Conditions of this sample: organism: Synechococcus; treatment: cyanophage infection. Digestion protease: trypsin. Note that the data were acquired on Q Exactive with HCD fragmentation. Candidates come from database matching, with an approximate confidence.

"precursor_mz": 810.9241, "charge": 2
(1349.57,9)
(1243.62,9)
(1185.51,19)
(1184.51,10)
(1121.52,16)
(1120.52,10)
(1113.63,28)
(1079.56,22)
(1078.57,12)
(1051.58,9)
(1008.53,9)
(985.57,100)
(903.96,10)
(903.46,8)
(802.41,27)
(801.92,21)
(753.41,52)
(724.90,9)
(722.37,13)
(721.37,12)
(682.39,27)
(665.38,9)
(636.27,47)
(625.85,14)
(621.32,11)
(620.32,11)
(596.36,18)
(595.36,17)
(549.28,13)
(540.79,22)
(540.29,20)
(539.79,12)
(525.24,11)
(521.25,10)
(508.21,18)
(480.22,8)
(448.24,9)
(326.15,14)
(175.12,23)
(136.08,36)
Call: DGPTHQPVETLASLR (toss-up); else DGPTHQPVETIASLR (long shot)
Mass alone cannot separate the I and L versions.
Fragment annotation (first sequence):
175.12: y1
480.22: a5
508.21: b5
625.85: y11 2+
636.27: b6
724.90: y13 2+
753.41: y14 2+
801.92: precursor-H2O 2+
802.41: precursor-NH3 2+
985.57: y9
1113.63: y10